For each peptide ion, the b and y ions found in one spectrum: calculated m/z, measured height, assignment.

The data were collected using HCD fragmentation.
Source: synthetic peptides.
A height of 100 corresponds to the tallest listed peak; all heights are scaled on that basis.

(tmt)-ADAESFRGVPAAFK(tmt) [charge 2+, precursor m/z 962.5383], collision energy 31
301.207 ... 4 <b1>
376.276 ... 27 <y1>
416.234 ... 18 <b2>
487.271 ... 2 <b3>
523.344 ... 10 <y2>
594.381 ... 7 <y3>
611.369 ... 2 <y9^2+>
616.314 ... 8 <b4>
654.885 ... 20 <y10^2+>
701.370 ... 2 <b12^2+>
703.346 ... 3 <b5>
719.406 ... 3 <y11^2+>
754.925 ... 100 <y12^2+>
762.471 ... 29 <y5>
774.904 ... 7 <b13^2+>
812.438 ... 4 <y13^2+>
850.414 ... 5 <b6>
918.561 ... 22 <y7>
1006.516 ... 8 <b7>
1063.537 ... 3 <b8>
1162.605 ... 15 <b9>
1308.763 ... 6 <y10>
1401.732 ... 5 <b12>
1508.842 ... 8 <y12>
1548.801 ... 5 <b13>
1623.869 ... 3 <y13>

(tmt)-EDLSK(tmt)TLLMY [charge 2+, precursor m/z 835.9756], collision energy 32
313.122 ... 2 <y2>
359.213 ... 5 <b1>
474.240 ... 17 <b2>
516.310 ... 6 <b5^2+>
566.834 ... 17 <b6^2+>
587.324 ... 4 <b3>
623.376 ... 54 <b7^2+>
674.356 ... 4 <b4>
679.918 ... 100 <b8^2+>
745.439 ... 59 <b9^2+>
997.595 ... 2 <y6>
1031.614 ... 2 <b5>
1084.627 ... 5 <y7>
1132.661 ... 2 <b6>
1197.711 ... 9 <y8>
1245.745 ... 2 <b7>
1312.738 ... 5 <y9>
1358.830 ... 2 <b8>

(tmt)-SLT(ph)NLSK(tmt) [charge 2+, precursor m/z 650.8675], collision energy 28
317.202 ... 32 <b1>
376.276 ... 42 <y1>
430.286 ... 31 <b2>
463.308 ... 56 <y2>
576.392 ... 32 <y3>
611.300 ... 12 <b3>
690.435 ... 100 <y4>
838.427 ... 13 <b5>

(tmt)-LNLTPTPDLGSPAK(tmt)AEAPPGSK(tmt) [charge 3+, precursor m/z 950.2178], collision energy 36
343.254 ... 18 <b1>
357.721 ... 3 <y5^2+>
376.276 ... 7 <y1>
457.297 ... 34 <b2>
463.308 ... 4 <y2>
520.329 ... 5 <y3>
570.381 ... 35 <b3>
617.382 ... 26 <y4>
671.429 ... 61 <b4>
671.908 ... 6 <y9^2+>
714.435 ... 100 <y5>
755.953 ... 28 <y11^2+>
768.482 ... 1 <b5>
785.472 ... 23 <y6>
799.469 ... 9 <y12^2+>
827.980 ... 8 <y13^2+>
869.529 ... 16 <b6>
884.522 ... 26 <y14^2+>
914.514 ... 10 <y7>
932.551 ... 14 <b14^2+>
942.036 ... 2 <y15^2+>
968.069 ... 7 <b15^2+>
985.552 ... 16 <y8>
990.562 ... 32 <y16^2+>
1032.591 ... 19 <b16^2+>
1041.086 ... 4 <y17^2+>
1068.109 ... 18 <b17^2+>
1081.609 ... 17 <b8>
1089.612 ... 36 <y18^2+>
1140.136 ... 7 <y19^2+>
1193.673 ... 5 <b20^2+>
1194.693 ... 4 <b9>
1196.678 ... 2 <y20^2+>
1251.715 ... 3 <b10>
1253.699 ... 3 <y21^2+>
1338.747 ... 11 <b11>
1342.809 ... 3 <y9>
1413.847 ... 2 <y10>
1506.837 ... 3 <b13>
1510.899 ... 6 <y11>
1597.931 ... 1 <y12>
1654.953 ... 2 <y13>

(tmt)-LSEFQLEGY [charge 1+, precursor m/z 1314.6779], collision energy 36
182.081 ... 2 <y1>
239.103 ... 1 <y2>
343.254 ... 41 <b1>
430.286 ... 36 <b2>
559.329 ... 100 <b3>
706.397 ... 52 <b4>
834.456 ... 65 <b5>
947.540 ... 12 <b6>
1076.583 ... 7 <b7>
1133.604 ... 2 <b8>

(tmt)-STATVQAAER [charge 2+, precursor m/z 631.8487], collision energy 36
175.119 ... 100 <y1>
304.162 ... 5 <y2>
317.202 ... 25 <b1>
375.199 ... 7 <y3>
418.250 ... 17 <b2>
446.236 ... 11 <y4>
489.287 ... 23 <b3>
574.294 ... 11 <y5>
590.335 ... 77 <b4>
673.363 ... 13 <y6>
689.403 ... 63 <b5>
774.410 ... 20 <y7>
817.462 ... 47 <b6>
845.448 ... 24 <y8>
888.499 ... 31 <b7>
946.495 ... 35 <y9>
959.536 ... 22 <b8>
1088.578 ... 32 <b9>

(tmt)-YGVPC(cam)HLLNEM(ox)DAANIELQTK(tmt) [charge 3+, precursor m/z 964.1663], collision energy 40
376.276 ... 27 <y1>
393.234 ... 10 <b1>
450.255 ... 33 <b2>
472.237 ... 35 <b6^2+>
477.323 ... 27 <y2>
528.779 ... 17 <b7^2+>
549.323 ... 100 <b3>
585.321 ... 5 <b8^2+>
605.382 ... 17 <y3>
642.342 ... 8 <b9^2+>
646.376 ... 4 <b4>
706.863 ... 5 <b10^2+>
718.466 ... 19 <y4>
806.407 ... 79 <b5>
837.895 ... 2 <b12^2+>
847.509 ... 16 <y5>
873.413 ... 2 <b13^2+>
943.466 ... 16 <b6>
960.593 ... 5 <y6>
1056.550 ... 6 <b7>
1074.636 ... 4 <y7>
1145.673 ... 4 <y8>
1169.634 ... 4 <b8>
1216.710 ... 2 <y9>

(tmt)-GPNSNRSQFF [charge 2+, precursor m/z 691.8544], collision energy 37
166.086 ... 35 <y1>
287.192 ... 85 <b1>
313.155 ... 44 <y2>
428.235 ... 48 <b6^2+>
471.751 ... 32 <b7^2+>
498.287 ... 74 <b3>
535.781 ... 66 <b8^2+>
585.319 ... 44 <b4>
609.315 ... 53 <b9^2+>
684.346 ... 25 <y5>
699.362 ... 75 <b5>
798.389 ... 21 <y6>
885.421 ... 34 <y7>
942.495 ... 21 <b7>
999.464 ... 20 <y8>
1070.554 ... 7 <b8>
1096.517 ... 100 <y9>

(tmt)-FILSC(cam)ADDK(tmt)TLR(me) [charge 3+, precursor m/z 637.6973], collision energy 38
189.135 ... 94 <y1>
302.219 ... 8 <y2>
377.239 ... 61 <b1>
380.766 ... 95 <y4^2+>
403.266 ... 4 <y3>
438.279 ... 100 <y5^2+>
490.323 ... 55 <b2>
495.793 ... 6 <y6^2+>
531.311 ... 6 <y7^2+>
603.407 ... 47 <b3>
611.327 ... 8 <y8^2+>
654.843 ... 18 <y9^2+>
690.439 ... 22 <b4>
711.385 ... 37 <y10^2+>
754.913 ... 18 <b9^2+>
760.524 ... 9 <y4>
767.927 ... 34 <y11^2+>
805.437 ... 28 <b10^2+>
850.469 ... 11 <b5>
861.979 ... 17 <b11^2+>
875.551 ... 5 <y5>
921.507 ... 6 <b6>
1036.533 ... 22 <b7>
1151.560 ... 24 <b8>
1221.646 ... 5 <y8>
1308.678 ... 10 <y9>
1421.762 ... 7 <y10>

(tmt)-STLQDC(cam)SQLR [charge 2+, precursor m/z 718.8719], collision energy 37
175.119 ... 50 <y1>
288.203 ... 8 <y2>
317.202 ... 27 <b1>
416.262 ... 5 <y3>
418.250 ... 27 <b2>
503.294 ... 4 <y4>
531.334 ... 32 <b3>
659.393 ... 30 <b4>
663.324 ... 100 <y5>
774.419 ... 75 <b5>
778.351 ... 14 <y6>
906.410 ... 20 <y7>
934.450 ... 13 <b6>
1019.494 ... 14 <y8>
1021.482 ... 13 <b7>
1120.542 ... 18 <y9>
1149.541 ... 17 <b8>
1262.625 ... 13 <b9>

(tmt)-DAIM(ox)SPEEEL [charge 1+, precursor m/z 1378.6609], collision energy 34
132.102 ... 2 <y1>
345.197 ... 43 <b1>
416.234 ... 85 <b2>
529.318 ... 100 <b3>
616.282 ... 17 <y5>
676.354 ... 37 <b4>
703.314 ... 3 <y6>
763.386 ... 25 <b5>
989.481 ... 5 <b7>
1118.524 ... 6 <b8>
1247.566 ... 5 <b9>